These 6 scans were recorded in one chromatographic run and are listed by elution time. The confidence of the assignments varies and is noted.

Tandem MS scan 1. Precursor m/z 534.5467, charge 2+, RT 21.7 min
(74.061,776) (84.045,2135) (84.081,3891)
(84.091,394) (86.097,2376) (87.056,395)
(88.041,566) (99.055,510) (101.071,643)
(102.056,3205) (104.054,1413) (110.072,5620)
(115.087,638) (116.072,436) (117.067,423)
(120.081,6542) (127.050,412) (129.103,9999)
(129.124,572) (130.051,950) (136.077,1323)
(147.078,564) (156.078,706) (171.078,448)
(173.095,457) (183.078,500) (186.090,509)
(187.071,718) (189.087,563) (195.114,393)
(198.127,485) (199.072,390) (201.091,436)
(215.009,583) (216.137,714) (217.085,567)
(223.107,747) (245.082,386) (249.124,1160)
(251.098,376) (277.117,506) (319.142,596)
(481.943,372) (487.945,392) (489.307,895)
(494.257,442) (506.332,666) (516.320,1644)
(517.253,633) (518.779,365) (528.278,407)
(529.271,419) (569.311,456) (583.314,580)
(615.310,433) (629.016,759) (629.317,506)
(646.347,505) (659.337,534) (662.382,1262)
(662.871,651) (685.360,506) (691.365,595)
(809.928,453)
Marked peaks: none
Match: none found
Neutral mass: 1067.079 Da

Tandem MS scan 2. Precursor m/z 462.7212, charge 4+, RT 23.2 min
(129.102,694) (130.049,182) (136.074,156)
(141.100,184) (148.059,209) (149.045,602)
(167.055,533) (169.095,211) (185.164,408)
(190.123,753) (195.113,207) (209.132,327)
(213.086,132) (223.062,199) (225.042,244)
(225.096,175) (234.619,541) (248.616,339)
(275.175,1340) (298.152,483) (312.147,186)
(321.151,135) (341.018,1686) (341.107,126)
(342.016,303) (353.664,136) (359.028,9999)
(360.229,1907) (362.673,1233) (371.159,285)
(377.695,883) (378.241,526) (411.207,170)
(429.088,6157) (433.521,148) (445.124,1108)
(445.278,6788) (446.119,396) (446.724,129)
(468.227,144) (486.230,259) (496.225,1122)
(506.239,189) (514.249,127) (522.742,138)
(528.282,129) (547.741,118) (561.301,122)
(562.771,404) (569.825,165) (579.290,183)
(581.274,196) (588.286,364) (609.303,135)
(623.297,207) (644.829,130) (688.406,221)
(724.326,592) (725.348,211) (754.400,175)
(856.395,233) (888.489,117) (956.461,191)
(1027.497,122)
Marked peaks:
ion	m/z
y6^2+	377.695
y8 +SD	956.461
y9 +A	1027.497
y9^2+	514.249
y10^2+ +P	562.771
b4	496.225
b4^2+	248.616
b5 +L	609.303
b6 +D	724.326
b6^2+	362.673
b7^2+ +P	411.207
b8^2+ +A	446.724
b8^3+	298.152
b10^2+ +SD	547.741
b6-H2O^2+	353.664
b11-H2O^2+	588.286
Match: SRDHLDPASDVRDDHL (90%)
Chemical formula: C75H118N26O29; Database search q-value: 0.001; Protein's organism: Homo sapiens; Neutral mass: 1846.856 Da

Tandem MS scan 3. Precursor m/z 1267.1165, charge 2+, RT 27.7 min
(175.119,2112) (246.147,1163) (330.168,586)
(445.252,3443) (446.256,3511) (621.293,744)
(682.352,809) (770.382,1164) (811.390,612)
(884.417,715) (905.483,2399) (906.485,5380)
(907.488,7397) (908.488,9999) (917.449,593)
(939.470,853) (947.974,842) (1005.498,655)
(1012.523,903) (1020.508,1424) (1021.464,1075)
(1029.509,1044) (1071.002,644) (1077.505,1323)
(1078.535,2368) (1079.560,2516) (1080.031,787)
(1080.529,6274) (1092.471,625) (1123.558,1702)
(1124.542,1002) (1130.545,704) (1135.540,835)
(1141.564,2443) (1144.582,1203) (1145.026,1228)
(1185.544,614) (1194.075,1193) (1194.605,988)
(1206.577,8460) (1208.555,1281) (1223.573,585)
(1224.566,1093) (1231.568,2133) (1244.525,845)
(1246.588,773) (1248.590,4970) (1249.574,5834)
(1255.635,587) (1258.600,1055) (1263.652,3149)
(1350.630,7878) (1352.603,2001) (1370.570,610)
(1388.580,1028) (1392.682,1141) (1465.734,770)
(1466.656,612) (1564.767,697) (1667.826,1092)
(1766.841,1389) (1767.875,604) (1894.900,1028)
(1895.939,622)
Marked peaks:
ion	m/z
y2 +VQ	246.147
y12	1392.682
b7	770.382
b8 +N	884.417
b9 +K	1012.523
b10 +E	1141.564
b13 +PLN	1465.734
b15 +SD	1667.826
b16 +V	1766.841
b17 +Q	1894.900
b17^2+	947.974
b18^2+ +Y	1029.509
b19^2+ +T	1080.031
b21^2+ +EV	1194.075
y5-H2O	621.293
b10-H2O	1123.558
b10-NH3	1124.542
b17-NH3^2+	939.470
b18-H2O^2+	1020.508
b19-H2O^2+	1071.002
b20-H2O^2+	1135.540
b21-NH3^2+	1185.544
prec-NH3^2+	1258.600
Match: AMKPINDNKEPLNSDVQYTEVQ (99%)
Chemical formula: C108H173N29O39S; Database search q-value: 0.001; Protein's organism: Homo sapiens; Neutral mass: 2532.218 Da

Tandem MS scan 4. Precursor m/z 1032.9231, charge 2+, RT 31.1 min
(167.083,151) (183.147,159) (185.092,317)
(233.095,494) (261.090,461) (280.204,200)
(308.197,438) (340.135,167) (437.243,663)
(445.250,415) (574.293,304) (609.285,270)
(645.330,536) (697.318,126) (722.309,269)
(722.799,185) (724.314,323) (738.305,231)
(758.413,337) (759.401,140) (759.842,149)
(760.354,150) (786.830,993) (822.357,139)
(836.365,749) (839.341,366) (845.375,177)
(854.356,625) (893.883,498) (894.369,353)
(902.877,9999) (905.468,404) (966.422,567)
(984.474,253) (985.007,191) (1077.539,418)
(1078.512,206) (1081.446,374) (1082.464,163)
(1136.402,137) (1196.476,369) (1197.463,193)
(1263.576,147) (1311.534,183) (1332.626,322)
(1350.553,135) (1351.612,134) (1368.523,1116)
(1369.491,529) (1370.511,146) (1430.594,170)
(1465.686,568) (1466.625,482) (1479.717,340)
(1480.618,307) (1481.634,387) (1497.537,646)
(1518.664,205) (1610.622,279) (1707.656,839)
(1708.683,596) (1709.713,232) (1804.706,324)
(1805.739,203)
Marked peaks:
ion	m/z
y8	966.422
y9 +D	1081.446
y10 +D	1196.476
y12 +GD	1368.523
y13 +E	1497.537
y14 +L	1610.622
y15^2+ +P	854.356
y16^2+ +P	902.877
b2 +EM	261.090
b6	697.318
b13^2+	722.309
y16-H2O^2+	893.883
y16-NH3^2+	894.369
b3-H2O	340.135
a2	233.095
int PPL	308.197
int PPLE	437.243
int PPLEGD	609.285
Match: EMPPLEGDDDTSRMEEVD (99%)
Chemical formula: C82H129N21O37S2; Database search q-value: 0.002; Protein's organism: Homo sapiens; Neutral mass: 2063.832 Da

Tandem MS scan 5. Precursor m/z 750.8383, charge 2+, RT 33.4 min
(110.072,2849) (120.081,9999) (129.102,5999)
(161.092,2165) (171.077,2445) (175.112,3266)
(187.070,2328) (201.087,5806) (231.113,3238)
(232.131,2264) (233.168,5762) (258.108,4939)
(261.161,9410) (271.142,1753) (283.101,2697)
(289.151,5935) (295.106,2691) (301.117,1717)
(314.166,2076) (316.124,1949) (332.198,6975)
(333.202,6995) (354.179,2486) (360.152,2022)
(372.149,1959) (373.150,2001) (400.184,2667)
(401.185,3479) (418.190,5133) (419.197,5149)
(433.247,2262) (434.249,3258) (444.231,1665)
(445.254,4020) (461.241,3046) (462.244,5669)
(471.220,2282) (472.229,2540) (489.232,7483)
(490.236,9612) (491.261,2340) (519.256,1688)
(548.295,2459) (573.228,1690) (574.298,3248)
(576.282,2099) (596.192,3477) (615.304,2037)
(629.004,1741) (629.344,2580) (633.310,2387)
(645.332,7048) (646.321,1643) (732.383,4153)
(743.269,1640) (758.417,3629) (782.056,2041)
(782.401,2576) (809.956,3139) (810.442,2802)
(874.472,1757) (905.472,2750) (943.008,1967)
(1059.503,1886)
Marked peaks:
ion	m/z
y8	615.304
b2 +AE	201.087
b3 +G	258.108
b5 +GG	372.149
Match: AEGGGSAGGGGGAGAGVASGP (45%) / something else (55%)
Neutral mass: 1499.662 Da

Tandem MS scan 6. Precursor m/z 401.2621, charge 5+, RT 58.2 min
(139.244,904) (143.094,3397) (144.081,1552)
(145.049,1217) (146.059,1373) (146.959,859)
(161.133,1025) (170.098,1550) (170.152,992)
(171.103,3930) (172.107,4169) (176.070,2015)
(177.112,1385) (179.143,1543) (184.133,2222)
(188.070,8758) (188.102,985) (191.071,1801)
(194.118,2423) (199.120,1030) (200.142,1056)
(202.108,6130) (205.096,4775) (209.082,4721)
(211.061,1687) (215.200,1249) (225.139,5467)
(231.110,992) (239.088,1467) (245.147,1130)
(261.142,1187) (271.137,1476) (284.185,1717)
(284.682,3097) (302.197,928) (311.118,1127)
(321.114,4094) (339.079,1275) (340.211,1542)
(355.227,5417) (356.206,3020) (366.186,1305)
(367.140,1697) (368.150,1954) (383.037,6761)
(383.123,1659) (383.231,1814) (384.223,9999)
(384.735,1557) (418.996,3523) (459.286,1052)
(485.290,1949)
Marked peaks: none
Match: no confident match
Neutral mass: 2001.274 Da

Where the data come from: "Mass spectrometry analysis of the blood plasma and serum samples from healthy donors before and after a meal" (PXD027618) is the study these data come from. The origin of the sample is Homo sapiens. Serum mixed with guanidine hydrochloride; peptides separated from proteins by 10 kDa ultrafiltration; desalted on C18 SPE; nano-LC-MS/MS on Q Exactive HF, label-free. The sample: material: blood serum; clinical group: healthy; extract: endogenous peptides (below 10 kDa ultrafiltrate, C18 desalted). Protease treatment was omitted before the peptides were measured. Run on Q Exactive HF.